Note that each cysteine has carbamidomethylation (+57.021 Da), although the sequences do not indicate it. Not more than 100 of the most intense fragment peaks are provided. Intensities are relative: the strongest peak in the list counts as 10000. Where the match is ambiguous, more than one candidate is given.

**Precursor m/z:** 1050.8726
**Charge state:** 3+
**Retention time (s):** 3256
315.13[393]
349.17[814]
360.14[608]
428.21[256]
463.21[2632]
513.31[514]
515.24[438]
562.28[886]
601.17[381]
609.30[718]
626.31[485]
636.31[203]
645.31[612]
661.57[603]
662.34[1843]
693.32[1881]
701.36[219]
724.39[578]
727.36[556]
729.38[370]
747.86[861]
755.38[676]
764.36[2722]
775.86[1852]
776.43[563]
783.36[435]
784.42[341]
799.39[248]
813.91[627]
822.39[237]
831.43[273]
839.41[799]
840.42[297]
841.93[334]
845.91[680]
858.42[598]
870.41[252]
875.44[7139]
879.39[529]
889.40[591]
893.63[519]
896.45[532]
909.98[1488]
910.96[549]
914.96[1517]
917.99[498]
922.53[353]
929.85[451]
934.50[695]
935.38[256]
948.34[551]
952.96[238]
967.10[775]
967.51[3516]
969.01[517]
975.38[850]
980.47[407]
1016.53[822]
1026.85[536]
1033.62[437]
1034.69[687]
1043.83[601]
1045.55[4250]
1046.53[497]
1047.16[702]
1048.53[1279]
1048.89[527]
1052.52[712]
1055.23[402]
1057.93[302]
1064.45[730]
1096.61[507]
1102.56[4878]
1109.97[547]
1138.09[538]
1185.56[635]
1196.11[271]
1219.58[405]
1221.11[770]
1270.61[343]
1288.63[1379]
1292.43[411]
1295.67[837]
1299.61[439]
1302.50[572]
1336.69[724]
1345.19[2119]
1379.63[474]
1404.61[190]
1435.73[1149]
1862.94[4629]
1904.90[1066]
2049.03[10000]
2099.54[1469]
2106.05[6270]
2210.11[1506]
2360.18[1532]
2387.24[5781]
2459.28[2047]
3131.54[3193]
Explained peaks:
* 349.17 = y3
* 428.21 = internal-QAEV
* 463.21 = y4
* 562.28 = y5
* 609.30 = y12^2+
* 626.31 = b12^2+
* 636.31 = y13-NH3^2+
* 693.32 = y6
* 701.36 = y14^2+
* 764.36 = y7
* 831.43 = b16-NH3^2+
* 858.42 = y17^2+
* 875.44 = b17^2+
* 914.96 = y18^2+
* 967.51 = b19^2+
* 1045.55 = y10
* 1102.56 = y11
* 1221.11 = b25-NH3^2+
* 1270.61 = y13-H2O
* 1288.63 = y13
* 1435.73 = b14
* 1862.94 = b18
* 2049.03 = b20
* 2106.05 = b21
* 2387.24 = b24
Putative IDs:
#1 IAGRPEQAEVEAAIDQAIADGPALAMVNSDK (90%)
Modifications: none; Precursor error: +9.4 ppm; Matched intensity: 55%; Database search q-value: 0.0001; Protein: Isocitrate dehydrogenase [NADP] (Fjoh_2181, A5FHV4); Position in protein: 305-335; Observed mass: 3149.596 Da

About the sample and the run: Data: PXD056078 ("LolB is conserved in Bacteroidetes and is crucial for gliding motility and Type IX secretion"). organism=Flavobacterium johnsoniae. Proteins were subjected to digestion with trypsin. Instrument of acquisition: timsTOF Pro.